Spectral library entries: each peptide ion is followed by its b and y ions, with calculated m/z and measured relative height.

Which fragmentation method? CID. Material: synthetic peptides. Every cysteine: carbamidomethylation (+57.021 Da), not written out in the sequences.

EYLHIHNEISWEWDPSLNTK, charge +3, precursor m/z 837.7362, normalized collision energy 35
248.16 12 (y2); 272.13 10 (b4++); 281.66 7 (y5++); 293.11 3 (b2); 330.19 6 (y6++);
362.20 45 (y3); 387.70 3 (y7++); 397.20 3 (b6++); 406.20 3 (b3); 454.22 12 (b7++);
475.29 21 (y4); 480.74 29 (y8++); 518.75 124 (b8++); 543.26 38 (b4); 545.26 10 (y9++);
562.32 62 (y5); 575.29 142 (b9++); 618.80 87 (b10++); 638.30 76 (y10++); 656.34 44 (b5);
659.37 599 (y6); 681.82 29 (y11++); 711.84 143 (b11++); 738.36 17 (y12++); 774.40 369 (y7);
776.36 999 (b12++); 793.40 39 (b6); 802.88 3 (y13++); 859.90 12 (y14++); 907.44 8 (b7);
926.92 615 (b14++); 928.43 250 (y15++); 960.48 778 (y8); 975.44 44 (b15++); 1018.96 30 (b16++);
1036.48 47 (b8); 1089.52 255 (y9); 1110.05 13 (y18++); 1132.52 109 (b18++); 1149.57 116 (b9);
1183.05 22 (b19++); 1236.60 39 (b10); 1275.60 71 (y10); 1362.63 134 (y11); 1422.68 17 (b11);
1475.72 8 (y12); 1551.72 15 (b12); 1604.76 1 (y13); 1852.83 1 (b14); 1855.86 1 (y15)

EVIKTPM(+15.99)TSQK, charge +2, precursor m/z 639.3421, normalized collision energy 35
229.12 177 (b2); 275.17 23 (y2); 342.20 119 (b3); 354.17 7 (y6++); 362.20 70 (y3);
404.70 7 (y7++); 408.22 6 (b7++); 463.25 70 (y4); 468.74 267 (y8++); 470.30 107 (b4);
502.26 7 (b9++); 525.29 540 (y9++); 571.34 276 (b5); 574.82 186 (y10++); 610.29 27 (y5);
668.40 11 (b6); 707.34 916 (y6); 808.39 999 (y7); 815.43 11 (b7); 916.48 18 (b8);
936.48 415 (y8); 1003.51 18 (b9); 1049.57 116 (y9); 1131.57 57 (b10); 1148.63 5 (y10)

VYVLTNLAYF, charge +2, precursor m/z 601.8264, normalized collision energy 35
263.14 169 (b2); 329.15 417 (y2); 362.21 190 (b3); 400.19 149 (y3); 475.29 244 (b4);
513.27 261 (y4); 576.34 267 (b5); 627.31 197 (y5); 690.38 247 (b6); 728.36 352 (y6);
803.47 172 (b7); 841.45 148 (y7); 874.50 493 (b8); 940.51 93 (y8); 1037.57 999 (b9);
1103.58 12 (y9)

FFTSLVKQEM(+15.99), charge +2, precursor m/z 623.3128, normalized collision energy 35
295.10 226 (y2); 295.14 226 (b2); 325.66 2 (y5++); 382.20 9 (y6++); 396.19 153 (b3);
412.24 3 (b7++); 423.15 40 (y3); 476.24 94 (y8++); 476.27 94 (b8++); 483.22 22 (b4);
540.79 38 (b9++); 549.78 73 (y9++); 551.25 733 (y4); 596.31 291 (b5); 650.32 999 (y5);
695.38 218 (b6); 763.40 188 (y6); 823.47 27 (b7); 850.43 248 (y7); 951.48 640 (y8);
951.53 640 (b8); 1080.57 214 (b9); 1098.55 9 (y9)

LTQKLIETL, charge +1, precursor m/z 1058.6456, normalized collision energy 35
343.20 34 (b3); 362.19 4 (y3); 471.29 104 (b4); 584.38 523 (b5); 588.36 12 (y5);
697.46 919 (b6); 716.46 133 (y6); 826.50 999 (b7); 844.51 59 (y7); 927.55 931 (b8);
945.56 69 (y8)

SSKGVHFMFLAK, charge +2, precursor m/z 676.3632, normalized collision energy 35
218.15 83 (y2); 303.17 104 (b3); 331.23 90 (y3); 360.19 78 (b4); 372.20 16 (b7++);
447.24 47 (y7++); 459.26 277 (b5); 478.30 203 (y4); 511.25 52 (b9++); 525.28 253 (y9++);
567.79 110 (b10++); 589.33 813 (y10++); 596.32 233 (b6); 603.31 397 (b11++); 609.34 255 (y5);
632.85 149 (y11++); 743.38 172 (b7); 756.41 411 (y6); 874.42 243 (b8); 893.47 999 (y7);
992.54 179 (y8); 1021.49 126 (b9); 1049.56 895 (y9); 1134.58 312 (b10); 1177.66 99 (y10);
1205.61 418 (b11); 1264.69 1 (y11)

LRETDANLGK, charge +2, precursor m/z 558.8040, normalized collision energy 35
204.13 207 (y2); 270.19 45 (b2); 308.16 2 (b5++); 309.17 2 (y6++); 317.22 140 (y3);
343.68 5 (b6++); 359.69 2 (y7++); 399.24 33 (b3); 400.70 29 (b7++); 424.21 4 (y8++);
431.26 45 (y4); 457.24 42 (b8++); 485.75 60 (b9++); 500.28 48 (b4); 502.26 819 (y9++);
502.30 819 (y5); 615.31 999 (b5); 617.33 51 (y6); 686.35 123 (b6); 718.37 46 (y7);
800.39 482 (b7); 847.42 117 (y8); 913.47 511 (b8); 970.50 369 (b9); 1003.52 2 (y9)

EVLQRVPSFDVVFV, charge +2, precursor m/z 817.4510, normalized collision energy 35
265.15 100 (y2); 342.20 3 (b3); 364.22 32 (y3); 455.26 1 (b8++); 463.29 6 (y4);
470.26 18 (b4); 578.32 27 (y5); 582.82 1 (y10++); 586.31 83 (b10++); 626.36 108 (b5);
635.84 742 (b11++); 646.85 7 (y11++); 685.38 848 (b12++); 703.40 33 (y12++); 725.39 471 (y6);
725.43 471 (b6); 758.91 999 (b13++); 822.48 5 (b7); 909.47 404 (y8); 909.52 404 (b8);
1008.54 35 (y9); 1056.58 112 (b9); 1164.64 23 (y10); 1171.61 42 (b10); 1270.68 162 (b11);
1292.70 13 (y11); 1369.75 312 (b12); 1405.78 3 (y12); 1516.82 2 (b13)

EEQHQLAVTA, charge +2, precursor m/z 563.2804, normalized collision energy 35
191.10 371 (y2); 259.09 5 (b2); 290.17 66 (y3); 361.21 33 (y4); 370.21 1 (y7++);
383.18 3 (b6++); 387.15 4 (b3); 418.70 46 (b7++); 434.24 4 (y8++); 474.29 14 (y5);
498.76 4 (y9++); 518.76 999 (b9++); 524.21 9 (b4); 602.35 5 (y6); 652.27 11 (b5);
739.41 6 (y7); 765.35 95 (b6); 836.39 200 (b7); 867.47 7 (y8); 935.46 991 (b8);
996.51 1 (y9); 1036.51 3 (b9)

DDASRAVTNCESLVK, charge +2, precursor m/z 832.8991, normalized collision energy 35
246.18 25 (y2); 302.10 8 (b3); 358.17 9 (b7++); 359.27 63 (y3); 389.13 10 (b4);
425.21 5 (y7++); 446.30 142 (y4); 465.72 13 (b9++); 525.27 8 (y9++); 545.23 89 (b5);
545.73 89 (b10++); 560.79 10 (y10++); 575.34 44 (y5); 610.25 28 (b11++); 616.27 59 (b6);
638.84 30 (y11++); 653.77 52 (b12++); 682.35 33 (y12++); 710.31 36 (b13++); 715.34 382 (b7);
717.87 999 (y13++); 735.37 61 (y6); 759.85 39 (b14++); 775.39 852 (y14++); 816.38 132 (b8);
849.41 51 (y7); 930.43 158 (b9); 950.46 166 (y8); 1049.53 82 (y9); 1090.46 52 (b10);
1120.57 87 (y10); 1219.50 211 (b11); 1276.67 14 (y11); 1306.53 124 (b12); 1363.70 6 (y12);
1419.62 264 (b13); 1518.69 283 (b14)